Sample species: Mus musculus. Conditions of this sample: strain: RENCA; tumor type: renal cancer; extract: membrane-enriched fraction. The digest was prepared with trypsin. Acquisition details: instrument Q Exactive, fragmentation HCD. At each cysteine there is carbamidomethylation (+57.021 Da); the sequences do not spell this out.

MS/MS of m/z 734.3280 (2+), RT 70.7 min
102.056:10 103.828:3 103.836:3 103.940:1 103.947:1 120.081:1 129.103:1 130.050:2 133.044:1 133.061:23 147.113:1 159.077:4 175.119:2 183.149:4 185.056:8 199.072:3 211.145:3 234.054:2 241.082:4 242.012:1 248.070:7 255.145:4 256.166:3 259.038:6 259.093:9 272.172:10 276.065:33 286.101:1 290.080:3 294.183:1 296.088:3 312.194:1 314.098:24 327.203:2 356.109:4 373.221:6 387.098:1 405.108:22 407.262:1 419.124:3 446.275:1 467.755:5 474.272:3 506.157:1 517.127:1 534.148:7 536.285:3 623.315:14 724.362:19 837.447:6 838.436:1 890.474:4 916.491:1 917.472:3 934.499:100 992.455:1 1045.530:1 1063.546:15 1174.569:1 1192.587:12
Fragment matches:
* 175.119 = y1
* 272.172 = y2
* 373.221 = y3
* 536.285 = y4
* 623.315 = y5
* 724.362 = y6
* 837.447 = y7
* 934.499 = y8
* 467.755 = y8++
* 1063.546 = y9
* 1192.587 = y10
* 276.065 = b2
* 405.108 = b3
* 534.148 = b4
* 255.145 = y2-NH3
* 916.491 = y8-H2O
* 917.472 = y8-NH3
* 1045.530 = y9-H2O
* 1174.569 = y10-H2O
* 387.098 = b3-H2O
* 248.070 = a2
* 506.157 = a4
* 183.149 = internal PL-CO
* 211.145 = internal PL
* 241.082 = internal EE-H2O
* 259.093 = internal EE
* 290.080 = internal CE
* 294.183 = internal PLT-H2O
* 312.194 = internal PLT
* 419.124 = internal CEE
* 102.056 = imm(E)
* 133.044 = imm(C(cam))
Candidate peptides:
1. DCEEPLTSYTPR | confident, 99%
PTMs: only the fixed ones; Formula: C61H94N16O24S; Calculated monoisotopic mass: 1466.6348 Da; Intensity explained: 74%; Cleavages seen: 10 of 11; Order not shown by the fragments: D1-C2